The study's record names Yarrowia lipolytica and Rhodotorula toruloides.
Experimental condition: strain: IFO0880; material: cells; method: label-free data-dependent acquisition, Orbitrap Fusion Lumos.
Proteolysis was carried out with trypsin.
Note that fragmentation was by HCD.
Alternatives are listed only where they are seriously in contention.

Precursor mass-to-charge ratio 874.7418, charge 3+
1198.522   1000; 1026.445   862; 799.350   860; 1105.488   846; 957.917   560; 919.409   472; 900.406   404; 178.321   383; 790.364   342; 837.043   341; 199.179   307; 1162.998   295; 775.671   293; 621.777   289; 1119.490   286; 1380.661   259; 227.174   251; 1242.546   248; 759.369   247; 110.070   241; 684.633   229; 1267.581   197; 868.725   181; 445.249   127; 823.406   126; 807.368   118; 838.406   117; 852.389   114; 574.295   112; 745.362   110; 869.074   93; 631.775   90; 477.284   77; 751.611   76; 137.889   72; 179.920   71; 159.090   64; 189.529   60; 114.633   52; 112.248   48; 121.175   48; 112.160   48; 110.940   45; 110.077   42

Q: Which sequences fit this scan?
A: IIASWHDWSGNLHWESEEAAQR
Probability: 99%
Also possible: none in contention

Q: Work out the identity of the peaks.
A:
mz,ion
110.07,imm H
159.09,imm W
199.18,a2
227.17,b2
445.25,y4
574.30,y5
621.78,y10++
759.37,b13++
775.67,y19+++
790.36,y7
799.35,y20+++
807.37,y14++
823.41,b7
837.04,y21+++
868.73,prec-H2O+++
869.07,prec-NH3+++
900.41,y15++
919.41,y8
957.92,y16++
1026.45,y17++
1105.49,y9
1119.49,y18++
1163.00,y19++
1198.52,y20++
1242.55,y10
1267.58,b11
1380.66,b12